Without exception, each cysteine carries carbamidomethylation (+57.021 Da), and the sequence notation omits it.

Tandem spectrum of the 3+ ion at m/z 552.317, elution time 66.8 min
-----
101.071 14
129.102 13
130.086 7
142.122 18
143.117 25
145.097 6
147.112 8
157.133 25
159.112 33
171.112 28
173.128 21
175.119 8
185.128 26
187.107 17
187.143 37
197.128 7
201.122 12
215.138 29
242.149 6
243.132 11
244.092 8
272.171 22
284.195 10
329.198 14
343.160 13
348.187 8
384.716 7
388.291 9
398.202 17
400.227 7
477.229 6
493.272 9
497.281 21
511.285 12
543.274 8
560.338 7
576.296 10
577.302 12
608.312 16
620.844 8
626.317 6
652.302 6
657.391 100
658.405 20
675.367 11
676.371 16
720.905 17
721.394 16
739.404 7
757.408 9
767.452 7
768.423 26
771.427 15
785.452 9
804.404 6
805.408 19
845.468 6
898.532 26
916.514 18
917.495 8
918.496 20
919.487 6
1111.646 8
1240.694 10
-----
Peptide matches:
1. ITTVENVLQPGDKLK, probability 99%
Modified residues: none; Chemical formula: C73H127N19O24; Calculated mass: 1653.9301 Da; Share of listed intensity explained: 44%; Bond coverage: 10 of 14; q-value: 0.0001; Order not shown by the fragments: T3-V4, N6-V7, G11-D12, K13-L14
Assignments:
  657.391 y(6)
  187.143 a(2)
  215.138 b(2)
  898.532 y(8)
  768.423 y(7)-NH3
  720.905 y(13)²⁺
  398.202 internal PGDK
  771.427 y(14)²⁺
  101.071 imm(Q)
  329.198 y(6)²⁺
  129.102 y(1)-H2O
  343.160 internal VEN
  511.285 internal PGDKL
  1240.694 y(11)
  785.452 y(7)
  388.291 y(3)
  757.408 b(7)
  147.112 y(1)
  1111.646 y(10)
  620.844 y(11)²⁺
  560.338 y(5)
  197.128 b(2)-H2O
  739.404 b(7)-H2O
  130.086 y(1)-NH3
  384.716 y(7)-NH3²⁺
Likely also present: ALLEVVESGGK (2+, m/z 551.31): b(2) 185.128, y(4) 348.187, y(5) 477.229, y(6) 576.296, y(7) 675.367, y(8) 804.404, y(9) 917.495

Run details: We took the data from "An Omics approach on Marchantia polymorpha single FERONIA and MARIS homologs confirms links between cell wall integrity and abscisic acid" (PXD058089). Species of origin: Marchantia polymorpha. Recorded for this sample: run type: fraction series; material: thallus with rhizoids; pooled conditions: Tak-1, Tak-2, Mpfer-1, Mpmri-1; extract: strong cation exchange fractionation; fraction: SCX fraction 6. Cleaved with trypsin. The instrument was Q Exactive Plus, and the fragmentation method was HCD.